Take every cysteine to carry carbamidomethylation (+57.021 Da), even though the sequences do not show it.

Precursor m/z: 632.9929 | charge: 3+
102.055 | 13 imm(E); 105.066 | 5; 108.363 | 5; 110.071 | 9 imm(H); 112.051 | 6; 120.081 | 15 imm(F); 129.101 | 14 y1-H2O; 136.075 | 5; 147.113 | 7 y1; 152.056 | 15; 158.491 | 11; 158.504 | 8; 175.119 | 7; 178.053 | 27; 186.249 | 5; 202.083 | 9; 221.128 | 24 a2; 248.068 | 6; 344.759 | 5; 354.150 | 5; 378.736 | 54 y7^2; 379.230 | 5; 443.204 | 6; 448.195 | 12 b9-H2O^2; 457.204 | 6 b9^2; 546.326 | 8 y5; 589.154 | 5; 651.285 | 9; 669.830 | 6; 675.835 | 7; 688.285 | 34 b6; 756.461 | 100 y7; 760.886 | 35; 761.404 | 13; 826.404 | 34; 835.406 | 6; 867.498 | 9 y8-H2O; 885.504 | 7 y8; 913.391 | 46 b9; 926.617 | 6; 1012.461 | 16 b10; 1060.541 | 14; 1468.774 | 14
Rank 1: TFCAHAPGAVEPLQSAIK (confidence 90%)
Modified residues: only the fixed ones
Formula: C84H133N23O25S
Mass error: +0.3 ppm
Cleavages seen: 6 of 17
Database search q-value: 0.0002
Taxon: Escherichia coli
Observed mass: 1895.957 Da

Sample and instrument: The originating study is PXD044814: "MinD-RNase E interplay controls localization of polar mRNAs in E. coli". Sample: Escherichia coli. Sample details: strain: chi1488 (minicell-producing); material: minicells (cell poles); extract: anti-GFP pull-down of MS2-GFP-bound RNA, on-bead tryptic digest. Proteins were cut into peptides with trypsin. Spectra from Q Exactive Plus. Multiply charged fragments may be listed at their singly charged m/z, since the data were charge-deconvoluted.